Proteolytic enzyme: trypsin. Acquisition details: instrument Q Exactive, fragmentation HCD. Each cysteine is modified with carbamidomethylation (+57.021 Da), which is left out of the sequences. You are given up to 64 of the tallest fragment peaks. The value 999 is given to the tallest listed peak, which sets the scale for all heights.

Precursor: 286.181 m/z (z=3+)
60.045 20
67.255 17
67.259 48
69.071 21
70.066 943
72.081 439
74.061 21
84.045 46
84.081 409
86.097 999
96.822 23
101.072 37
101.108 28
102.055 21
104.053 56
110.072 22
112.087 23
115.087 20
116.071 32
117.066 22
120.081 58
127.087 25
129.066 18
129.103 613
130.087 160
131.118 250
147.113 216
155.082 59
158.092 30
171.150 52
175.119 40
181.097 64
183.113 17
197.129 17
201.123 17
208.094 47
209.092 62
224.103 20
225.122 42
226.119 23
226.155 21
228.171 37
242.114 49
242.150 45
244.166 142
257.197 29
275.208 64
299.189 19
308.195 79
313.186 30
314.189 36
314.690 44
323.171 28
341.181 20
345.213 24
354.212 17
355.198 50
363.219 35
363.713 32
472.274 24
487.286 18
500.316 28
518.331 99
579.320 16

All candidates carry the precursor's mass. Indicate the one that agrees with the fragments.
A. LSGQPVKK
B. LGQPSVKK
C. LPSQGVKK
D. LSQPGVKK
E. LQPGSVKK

Answer E: LQPGSVKK. The b and y ions that match come to 4 for A, 3 for B, 3 for C, 4 for D and 6 for E.

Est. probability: 90%
Assignments: 147.113 y(1); 74.061 y(1) 2+; 275.208 y(2); 518.331 y(5); 308.195 y(6) 2+; 242.150 b(2); 129.103 y(1)-H2O; 130.087 y(1)-NH3; 257.197 y(2)-H2O; 500.316 y(5)-H2O; 299.189 y(6)-H2O 2+; 363.219 y(7)-H2O 2+; 363.713 y(7)-NH3 2+; 225.122 b(2)-NH3; 127.087 int PG-CO; 155.082 int PG; 224.103 int PGS-H2O; 226.119 int QP; 228.171 int VK; 242.114 int PGS; 341.181 int PGSV; 60.045 Imm-S; 70.066 Imm-P; 72.081 Imm-V; 84.045 Imm-Q-NH3; 84.081 Imm-K-NH3; 86.097 Imm-L/I; 101.072 Imm-Q; 101.108 Imm-K